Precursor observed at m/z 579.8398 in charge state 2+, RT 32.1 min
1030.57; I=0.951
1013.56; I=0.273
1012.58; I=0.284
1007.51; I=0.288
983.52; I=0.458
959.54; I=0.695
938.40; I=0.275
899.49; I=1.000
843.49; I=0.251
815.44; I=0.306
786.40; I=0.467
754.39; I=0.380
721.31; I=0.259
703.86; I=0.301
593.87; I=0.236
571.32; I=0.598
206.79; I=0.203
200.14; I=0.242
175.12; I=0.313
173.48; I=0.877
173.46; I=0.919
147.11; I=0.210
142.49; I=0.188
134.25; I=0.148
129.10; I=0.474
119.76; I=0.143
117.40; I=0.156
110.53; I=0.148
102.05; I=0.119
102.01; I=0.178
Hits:
* KAEDVATAILK (very high, 99%)
PTMs: none
Chemical formula: C51H91N13O17
Explained intensity: 47%
Cleavages seen: 5 of 10
Protein: AAA family ATPase Cdc48 (cdc48, B6K3Z7)
Taxon: Schizosaccharomyces japonicus
Observed mass: 1157.665 Da
Fragment annotation: 102.05 is imm E, 129.10 is y1-H2O, 147.11 is y1, 200.14 is b2, 571.32 is precursor-NH3++, 786.40 is b8, 899.49 is b9, 959.54 is y9, 1012.58 is b10, 1013.56 is y10-NH3, 1030.57 is y10

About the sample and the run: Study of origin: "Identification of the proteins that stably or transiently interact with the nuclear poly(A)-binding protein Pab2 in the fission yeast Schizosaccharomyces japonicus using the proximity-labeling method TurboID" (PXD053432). Species: Schizosaccharomyces japonicus. Protease for the digest: trypsin. MS2 spectra: HCD, acquired on Orbitrap Fusion.